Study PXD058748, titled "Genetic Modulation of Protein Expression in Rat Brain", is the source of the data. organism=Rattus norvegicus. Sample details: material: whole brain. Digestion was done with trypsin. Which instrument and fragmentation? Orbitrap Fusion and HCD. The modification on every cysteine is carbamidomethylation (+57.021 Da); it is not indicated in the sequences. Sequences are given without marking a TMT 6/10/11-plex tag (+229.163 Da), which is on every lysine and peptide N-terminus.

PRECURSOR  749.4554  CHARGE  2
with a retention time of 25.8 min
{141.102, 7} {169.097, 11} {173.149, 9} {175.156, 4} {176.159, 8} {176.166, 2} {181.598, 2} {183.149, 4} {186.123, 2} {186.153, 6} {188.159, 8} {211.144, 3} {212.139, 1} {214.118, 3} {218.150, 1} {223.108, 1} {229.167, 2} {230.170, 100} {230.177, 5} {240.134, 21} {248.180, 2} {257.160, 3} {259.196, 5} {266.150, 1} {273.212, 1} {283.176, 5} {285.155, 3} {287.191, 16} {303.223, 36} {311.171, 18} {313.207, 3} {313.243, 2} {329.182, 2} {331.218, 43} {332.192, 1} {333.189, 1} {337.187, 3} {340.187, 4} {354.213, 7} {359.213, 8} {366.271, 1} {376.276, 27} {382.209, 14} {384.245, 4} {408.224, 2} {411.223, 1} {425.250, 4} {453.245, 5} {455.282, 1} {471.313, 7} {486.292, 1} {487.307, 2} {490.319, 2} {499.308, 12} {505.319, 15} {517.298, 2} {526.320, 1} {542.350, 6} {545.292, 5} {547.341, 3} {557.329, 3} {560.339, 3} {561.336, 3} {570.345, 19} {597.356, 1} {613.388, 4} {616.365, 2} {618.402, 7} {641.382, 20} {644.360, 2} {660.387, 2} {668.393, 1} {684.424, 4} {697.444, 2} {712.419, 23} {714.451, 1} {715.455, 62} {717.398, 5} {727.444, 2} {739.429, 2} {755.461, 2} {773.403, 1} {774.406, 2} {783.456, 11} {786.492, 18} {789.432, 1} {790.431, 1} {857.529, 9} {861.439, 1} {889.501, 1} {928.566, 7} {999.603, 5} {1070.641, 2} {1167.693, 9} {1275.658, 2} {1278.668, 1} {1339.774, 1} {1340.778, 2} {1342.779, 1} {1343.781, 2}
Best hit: TPAAAAAPLEK
Conf.: 99%
PTMs: only the fixed ones
Calculated monoisotopic mass: 1496.8968 Da
Share of listed intensity explained: 75%
Residues the ladder does not order: none
Fragment assignments: 376.276 is y1, 505.319 is y2, 618.402 is y3, 715.455 is y4, 786.492 is y5, 857.529 is y6, 928.566 is y7, 999.603 is y8, 1070.641 is y9, 1167.693 is y10, 331.218 is b1, 499.308 is b3, 570.345 is b4, 641.382 is b5, 712.419 is b6, 783.456 is b7, 487.307 is y2-18, 697.444 is y4-18, 303.223 is a1, 471.313 is a3, 542.350 is a4, 613.388 is a5, 684.424 is a6, 755.461 is a7, 141.102 is PA-28 internal, 169.097 is PA internal, 183.149 is PL-28 internal, 211.144 is PL internal, 214.118 is AAA internal, 240.134 is PAA internal, 285.155 is AAAA internal, 311.171 is PAAA internal, 340.187 is PLE internal, 382.209 is PAAAA internal, 411.223 is APLE internal, 453.245 is PAAAAA internal, 230.170 is whole tag